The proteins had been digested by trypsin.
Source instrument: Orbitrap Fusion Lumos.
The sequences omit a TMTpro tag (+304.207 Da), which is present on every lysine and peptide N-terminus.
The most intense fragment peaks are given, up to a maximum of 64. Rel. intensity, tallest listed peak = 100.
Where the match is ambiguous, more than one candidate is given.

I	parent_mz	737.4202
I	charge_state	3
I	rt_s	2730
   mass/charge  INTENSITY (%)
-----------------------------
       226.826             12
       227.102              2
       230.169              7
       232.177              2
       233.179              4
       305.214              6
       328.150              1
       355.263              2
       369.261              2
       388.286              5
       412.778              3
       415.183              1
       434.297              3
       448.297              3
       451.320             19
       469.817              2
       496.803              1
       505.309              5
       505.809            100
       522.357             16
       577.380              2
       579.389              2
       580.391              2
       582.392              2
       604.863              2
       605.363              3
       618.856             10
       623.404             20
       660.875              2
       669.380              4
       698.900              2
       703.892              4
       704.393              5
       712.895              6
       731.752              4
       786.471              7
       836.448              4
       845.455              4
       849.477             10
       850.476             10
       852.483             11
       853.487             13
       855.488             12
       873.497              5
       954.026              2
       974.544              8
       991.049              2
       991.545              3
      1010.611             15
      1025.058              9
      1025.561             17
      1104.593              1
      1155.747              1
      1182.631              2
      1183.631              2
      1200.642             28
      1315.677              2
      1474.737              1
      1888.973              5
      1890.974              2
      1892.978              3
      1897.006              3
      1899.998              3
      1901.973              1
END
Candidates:
* KSADPETSYTAK | 0.99
Mods: only the fixed ones | Elemental formula: C79[13C]21H163N17[15N]6O31 | Monoisotopic mass: 2209.2412 Da | Precursor error: -1.1 ppm | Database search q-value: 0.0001 | Precursor neutral mass: 2209.239 Da | Order taken from the database: P5-E6
Fragment annotation: b4²⁺ at 505.809, y8 at 1200.642, y3 at 623.404, y1 at 451.320, y2 at 522.357, b4 at 1010.611, y5-H2O at 855.488, b6²⁺ at 618.856, y6 at 974.544, y4 at 786.471, whole tag at 305.214, b8²⁺ at 712.895, y5 at 873.497, b8-H2O²⁺+i at 704.393, b7²⁺ at 669.380, b8-H2O²⁺ at 703.892, b3²⁺ at 448.297, y1-NH3 at 434.297, b2²⁺ at 412.778, b1²⁺ at 369.261, y9 at 1315.677, y8-H2O+i at 1183.631, internal PE at 227.102, y8-H2O at 1182.631, b4-H2O²⁺ at 496.803, internal PETS at 415.183, internal PET at 328.150